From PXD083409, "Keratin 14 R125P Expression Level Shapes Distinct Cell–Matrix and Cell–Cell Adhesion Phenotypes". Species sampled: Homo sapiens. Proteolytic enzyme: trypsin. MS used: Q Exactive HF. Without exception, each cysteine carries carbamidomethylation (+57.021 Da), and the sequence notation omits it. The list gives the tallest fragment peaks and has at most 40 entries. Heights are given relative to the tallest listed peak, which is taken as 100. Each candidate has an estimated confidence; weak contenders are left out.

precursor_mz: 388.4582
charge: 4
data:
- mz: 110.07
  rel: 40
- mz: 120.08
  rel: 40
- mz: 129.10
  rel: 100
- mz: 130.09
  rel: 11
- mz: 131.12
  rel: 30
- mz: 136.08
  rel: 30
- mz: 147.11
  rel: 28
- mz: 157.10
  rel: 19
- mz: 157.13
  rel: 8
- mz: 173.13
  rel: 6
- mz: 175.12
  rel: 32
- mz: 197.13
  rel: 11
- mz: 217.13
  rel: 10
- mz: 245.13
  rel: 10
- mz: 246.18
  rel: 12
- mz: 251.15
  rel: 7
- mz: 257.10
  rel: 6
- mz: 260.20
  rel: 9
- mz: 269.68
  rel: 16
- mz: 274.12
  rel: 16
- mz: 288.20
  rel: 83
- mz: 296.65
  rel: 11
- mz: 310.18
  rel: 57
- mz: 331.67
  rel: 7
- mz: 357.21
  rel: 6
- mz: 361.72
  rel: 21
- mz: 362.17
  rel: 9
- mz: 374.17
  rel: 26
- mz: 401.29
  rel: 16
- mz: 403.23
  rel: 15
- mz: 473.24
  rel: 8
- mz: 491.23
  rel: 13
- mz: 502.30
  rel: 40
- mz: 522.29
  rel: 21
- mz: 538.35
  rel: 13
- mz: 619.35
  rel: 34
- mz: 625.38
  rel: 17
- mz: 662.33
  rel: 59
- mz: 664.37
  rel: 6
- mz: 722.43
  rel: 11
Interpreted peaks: 110.07 is immonium H; 120.08 is immonium F; 175.12 is y1; 269.68 is y4 2+; 288.20 is y2; 361.72 is y6 2+; 401.29 is y3; 491.23 is b4-NH3; 538.35 is y4; 625.38 is y5; 722.43 is y6
Peptide candidates:
1. QLHEFSSPSHLLR (99%)
Molecular formula: C69H107N21O20; Precursor error: +2.3 ppm; Backbone bonds with an ion: 6 of 12; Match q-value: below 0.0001; Protein: Tumor protein 63 (TP63, Q9H3D4); Protein positions: 606-618; Residues the ladder does not order: Q1-S7